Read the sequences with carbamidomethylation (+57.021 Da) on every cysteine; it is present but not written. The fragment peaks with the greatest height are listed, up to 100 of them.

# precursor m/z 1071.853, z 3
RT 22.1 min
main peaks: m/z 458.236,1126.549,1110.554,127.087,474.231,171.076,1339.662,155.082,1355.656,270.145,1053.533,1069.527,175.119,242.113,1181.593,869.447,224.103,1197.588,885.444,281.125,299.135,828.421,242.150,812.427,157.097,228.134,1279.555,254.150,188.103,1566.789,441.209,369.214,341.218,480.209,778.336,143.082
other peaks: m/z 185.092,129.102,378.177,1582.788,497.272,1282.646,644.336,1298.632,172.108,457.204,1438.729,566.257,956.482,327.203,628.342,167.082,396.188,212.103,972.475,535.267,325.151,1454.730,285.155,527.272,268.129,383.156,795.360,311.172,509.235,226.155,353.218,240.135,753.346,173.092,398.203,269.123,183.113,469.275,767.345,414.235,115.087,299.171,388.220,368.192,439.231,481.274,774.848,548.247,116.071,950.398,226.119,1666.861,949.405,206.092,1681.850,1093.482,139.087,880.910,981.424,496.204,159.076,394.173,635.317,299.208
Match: GPSGPP[Oxidation]GPDGNKGEP[Oxidation]GVVGAVGTAGPSGPSGLP[Oxidation]GER
Confidence: 45%
Could also be: GPSGPP[Oxidation]GP[Oxidation]DGNKGEP[Oxidation]GVVGAVGTAGPSGPSGLPGER, 15%; GPSGPP[Oxidation]GP[Oxidation]DGNKGEPGVVGAVGTAGPSGPSGLP[Oxidation]GER, 5%; another sequence or form, 35%
The fragments leave the site open.
Measured neutral mass: 3212.537 Da
Assignments, assuming the first:
127.087: a2
129.102: internal-GV-CO
143.082: internal-P[Oxidation]G-CO
155.082: b2
157.097: internal-GV
159.076: internal-GT
167.082: internal-PS-H2O
171.076: internal-P[Oxidation]G
173.092: internal-TA
175.119: y1
185.092: internal-PS
224.103: b3-H2O
226.119: internal-AGP
228.134: internal-VGA
242.113: b3
268.129: internal-GPP[Oxidation]
270.145: internal-P[Oxidation]GV
281.125: b4-H2O
285.155: y5-H2O^2+
299.135: b4
325.151: internal-GPP[Oxidation]G
327.203: internal-VVGA
368.192: a5
369.214: internal-P[Oxidation]GVV
378.177: b5-H2O
383.156: internal-P[Oxidation]GPD
396.188: b5
457.204: y4-NH3
474.231: y4
480.209: internal-PP[Oxidation]GPD
497.272: internal-P[Oxidation]GVVGA
509.235: b6
535.267: y11^2+
548.247: b7-H2O
566.257: b7
644.336: y6
778.336: b9
828.421: y8
885.444: y9
949.405: b11
972.475: y10
1069.527: y11
1126.549: y12
1181.593: y26-NH3^2+
1197.588: y13
1298.632: y14
1355.656: y15
1454.730: y16
1582.788: y18
1681.850: y19

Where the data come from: The sample analysed here came from Homo sapiens. Conditions of this sample: material: anterior tibialis tendon; extract: fascicle (laser capture). Peptides were generated by digestion with trypsin. The data come from Q Exactive.